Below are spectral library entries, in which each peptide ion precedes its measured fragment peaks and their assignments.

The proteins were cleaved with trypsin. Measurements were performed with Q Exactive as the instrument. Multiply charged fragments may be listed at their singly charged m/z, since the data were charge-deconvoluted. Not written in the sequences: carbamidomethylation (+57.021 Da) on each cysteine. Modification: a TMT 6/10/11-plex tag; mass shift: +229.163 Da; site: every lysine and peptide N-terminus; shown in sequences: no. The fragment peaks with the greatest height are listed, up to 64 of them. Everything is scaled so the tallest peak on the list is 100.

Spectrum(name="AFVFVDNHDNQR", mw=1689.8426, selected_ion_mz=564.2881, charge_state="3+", Mz=[120.081,136.076,158.093,173.150,175.119,176.160,190.061,210.564,218.056,219.149,230.170,235.083,247.144,248.181,252.109,253.093,273.212,286.151,301.207,303.177,329.238,333.083,338.182,349.126,350.110,367.136,376.276,400.194,417.220,420.281,448.276,458.281,473.331,477.324,515.221,519.350,523.319,530.351,531.316,532.248,540.334,547.344,587.372,621.344,622.348,666.418,669.306,693.341,694.413,731.287,749.296,766.322,783.350,785.411,793.481,881.350,898.376,908.508,980.418,997.444,1022.550,1043.468,1126.714,1144.510], intensity=[87,29,7,3,28,3,4,5,5,8,47,6,4,13,6,7,9,4,41,6,5,3,3,5,5,5,23,9,45,15,96,7,10,13,4,24,7,3,4,38,4,100,5,4,7,12,26,16,46,5,12,11,20,5,4,11,15,13,3,5,3,3,6,3], ann=["immonium F","","y1-NH3","","y1","","","","","FV-CO internal","intact tag","","FV internal","","NH internal","HD internal","a1","y2-NH3","b1","y2","","","","","","DNH internal","","y3-NH3","y3","a2","b2","","","","y4-NH3","a3","","","","y4","","b3","","","","a4","y5","","b4","","","y6-NH3","y6","","b5","y7-NH3","y7","b6","y8-NH3","y8","b7","","","y9"])
Conf.: very strong, 99%

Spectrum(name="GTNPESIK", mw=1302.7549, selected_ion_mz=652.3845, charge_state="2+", Mz=[158.092,173.150,175.119,176.160,186.153,188.160,210.482,227.102,230.170,248.181,255.145,259.197,272.171,287.191,296.123,301.243,314.134,329.237,344.213,360.244,376.275,386.260,388.239,405.266,434.731,457.260,457.333,458.256,474.287,484.271,485.328,489.360,502.282,556.368,576.392,599.332,643.379,643.872,645.361,648.368,685.411,700.382,705.435,728.377,787.413,797.398,802.487,815.409,899.503,900.499,910.482,916.530,928.493,946.503,1017.576,1032.504,1074.598,1127.619,1129.610,1131.625,1145.633,1148.642,1259.735,1303.761], intensity=[4,4,20,5,4,6,3,3,65,9,5,4,39,14,2,4,3,5,4,10,39,6,16,3,7,3,4,3,14,3,5,11,40,5,24,3,4,4,3,2,7,8,4,16,5,4,37,20,3,6,3,4,7,5,3,6,7,5,2,5,36,35,2,100], ann=["","","","","","","","","intact tag","","","a1","","b1","PES-H2O internal","","PES internal","","y4-H2O++","a2","y1","","b2","","","","","","a3","b3-H2O","","y2","b3","","y3","b4","precursor-H2O++","precursor-NH3++","","","","a5","y4","b5","a6","b6-H2O","y5","b6","y6-NH3","a7","b7-H2O","y6","b7","","y7","","","","","","","","","precursor"])
Conf.: very strong, 99%

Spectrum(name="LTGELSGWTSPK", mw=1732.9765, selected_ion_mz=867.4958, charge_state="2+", Mz=[120.081,136.076,159.092,173.150,175.119,175.157,176.160,186.153,188.160,197.129,229.167,230.170,248.181,272.172,273.212,287.191,301.208,315.259,317.203,330.270,343.254,376.276,400.276,414.291,416.307,444.302,447.313,457.298,458.282,464.271,473.329,501.323,523.345,539.338,560.361,602.372,630.366,661.408,699.424,715.456,743.452,778.463,802.486,830.484,845.482,847.485,869.490,887.503,904.508,991.540,1045.588,1073.581,1104.623,1156.618,1174.628,1222.677,1233.661,1243.649,1261.659,1290.687,1391.737,1576.852,1715.973,1733.981], intensity=[7,7,5,5,7,2,5,6,7,2,2,100,7,2,5,1,4,15,4,1,21,34,2,2,3,10,1,2,2,1,59,5,2,2,11,8,29,10,2,2,10,3,2,6,2,3,2,13,4,5,9,5,2,2,5,3,2,5,3,2,2,10,4,33], ann=["","","immonium W","","","","","","","","","intact tag","","","","","","a1","","","b1","y1","","","a2","b2","","","","","y2","b3","","","y3","a4","b4","y4","","a5","b5","","a6","b6","","y5","b7-H2O","b7","y6","y7","a8","b8","y8","b9-H2O","b9","","y9","b10-H2O","b10","y10","y11","","","precursor"])
Conf.: very strong, 99%